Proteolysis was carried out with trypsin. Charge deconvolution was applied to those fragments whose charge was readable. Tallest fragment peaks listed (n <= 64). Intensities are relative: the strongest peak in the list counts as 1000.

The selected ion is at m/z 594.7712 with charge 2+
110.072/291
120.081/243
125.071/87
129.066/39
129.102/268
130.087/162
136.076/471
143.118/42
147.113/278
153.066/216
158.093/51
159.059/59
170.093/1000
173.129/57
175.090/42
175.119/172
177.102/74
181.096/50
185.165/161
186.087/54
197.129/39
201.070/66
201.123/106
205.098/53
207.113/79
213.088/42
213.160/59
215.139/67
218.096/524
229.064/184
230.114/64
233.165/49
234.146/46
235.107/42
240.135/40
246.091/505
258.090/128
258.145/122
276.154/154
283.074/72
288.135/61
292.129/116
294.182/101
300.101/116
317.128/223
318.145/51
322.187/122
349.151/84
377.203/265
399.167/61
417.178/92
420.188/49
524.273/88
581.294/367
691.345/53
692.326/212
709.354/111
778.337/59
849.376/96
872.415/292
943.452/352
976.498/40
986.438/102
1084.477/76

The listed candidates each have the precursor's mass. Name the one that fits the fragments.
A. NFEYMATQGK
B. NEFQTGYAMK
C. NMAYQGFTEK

The answer is C. How many b and y ions match? 1 for A, 1 for B and 10 for C.

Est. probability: 0.99
Ions assigned: imm F 120.08; y1-H2O 129.10; y1-NH3 130.09; imm Y 136.08; y1 147.11; int. QG-CO 158.09; int. GF-CO 177.10; int. QG 186.09; int. GF 205.10; int. AY-CO 207.11; a2 218.10; b2-NH3 229.06; int. AY 235.11; b2 246.09; y2-H2O 258.15; y2 276.15; int. YQ 292.13; b3-NH3 300.10; b3 317.13; int. YQG 349.15; y3 377.20; int. AYQG 420.19; y4 524.27; y5 581.29; y6-H2O 691.35; y6-NH3 692.33; y6 709.35; y7 872.42; y8 943.45